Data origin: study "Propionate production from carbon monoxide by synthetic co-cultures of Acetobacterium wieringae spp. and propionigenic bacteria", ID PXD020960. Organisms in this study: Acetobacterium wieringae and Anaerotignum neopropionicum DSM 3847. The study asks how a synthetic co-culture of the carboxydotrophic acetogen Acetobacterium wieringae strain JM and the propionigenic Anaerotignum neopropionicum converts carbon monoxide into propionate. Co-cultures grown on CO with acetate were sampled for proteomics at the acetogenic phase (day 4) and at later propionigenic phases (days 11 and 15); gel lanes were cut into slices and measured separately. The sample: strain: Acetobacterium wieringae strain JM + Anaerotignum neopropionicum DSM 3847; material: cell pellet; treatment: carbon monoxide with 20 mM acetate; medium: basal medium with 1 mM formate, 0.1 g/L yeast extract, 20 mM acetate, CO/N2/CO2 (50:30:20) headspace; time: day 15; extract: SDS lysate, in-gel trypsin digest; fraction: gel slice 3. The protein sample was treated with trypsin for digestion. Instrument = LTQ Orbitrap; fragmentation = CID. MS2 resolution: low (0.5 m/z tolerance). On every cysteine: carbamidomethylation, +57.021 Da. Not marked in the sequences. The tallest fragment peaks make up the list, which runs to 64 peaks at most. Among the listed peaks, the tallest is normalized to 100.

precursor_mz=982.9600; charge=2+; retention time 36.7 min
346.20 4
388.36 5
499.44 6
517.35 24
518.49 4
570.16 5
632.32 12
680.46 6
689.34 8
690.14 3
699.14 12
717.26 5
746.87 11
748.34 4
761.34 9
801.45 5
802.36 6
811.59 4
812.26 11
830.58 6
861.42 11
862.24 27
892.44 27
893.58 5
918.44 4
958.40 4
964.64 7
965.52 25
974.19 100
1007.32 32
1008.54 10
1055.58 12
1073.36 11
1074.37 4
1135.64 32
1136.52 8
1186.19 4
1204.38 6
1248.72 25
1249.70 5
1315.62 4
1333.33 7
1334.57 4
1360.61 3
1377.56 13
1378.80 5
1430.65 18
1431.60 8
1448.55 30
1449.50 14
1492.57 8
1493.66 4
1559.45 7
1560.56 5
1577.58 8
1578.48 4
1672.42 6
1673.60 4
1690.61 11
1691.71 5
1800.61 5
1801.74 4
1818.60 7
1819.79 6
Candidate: EITEDELKDMEDEIQK
Posterior probability: 99%
Formula: C81H133N19O35S
Calculated mass: 1963.8932 Da
Error: +6.2 ppm
Explained intensity: 81%
Bond coverage: 15 of 15
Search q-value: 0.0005
Organism: Anaerotignum neopropionicum
Observed mass: 1963.905 Da
Stretches of unproven order: none
Assignments: 388.36 [y_3]; 517.35 [y_4]; 632.32 [y_5]; 761.34 [y_6]; 892.44 [y_7]; 1007.32 [y_8]; 1135.64 [y_9]; 1248.72 [y_10]; 1377.56 [y_11]; 1492.57 [y_12]; 746.87 [y_12 2+]; 811.59 [y_13 2+]; 862.24 [y_14 2+]; 918.44 [y_15 2+]; 717.26 [b_6]; 958.40 [b_8]; 1073.36 [b_9]; 1204.38 [b_10]; 1333.33 [b_11]; 1448.55 [b_12]; 1577.58 [b_13]; 1690.61 [b_14]; 1818.60 [b_15]; 1360.61 [y_11-NH3]; 570.16 [b_5-H2O]; 699.14 [b_6-H2O]; 812.26 [b_7-H2O]; 1055.58 [b_9-H2O]; 1315.62 [b_11-H2O]; 1430.65 [b_12-H2O]; 1559.45 [b_13-H2O]; 1800.61 [b_15-H2O]; 802.36 [a_7]; 974.19 [parent-H2O 2+]; 518.49 [y_4 isotope]; 893.58 [y_7 isotope]; 1074.37 [b_9 isotope]; 1136.52 [y_9 isotope]; 1249.70 [y_10 isotope]; 1449.50 [b_12 isotope]; 1493.66 [y_12 isotope]; 1578.48 [b_13 isotope]; 1691.71 [b_14 isotope]; 1819.79 [b_15 isotope]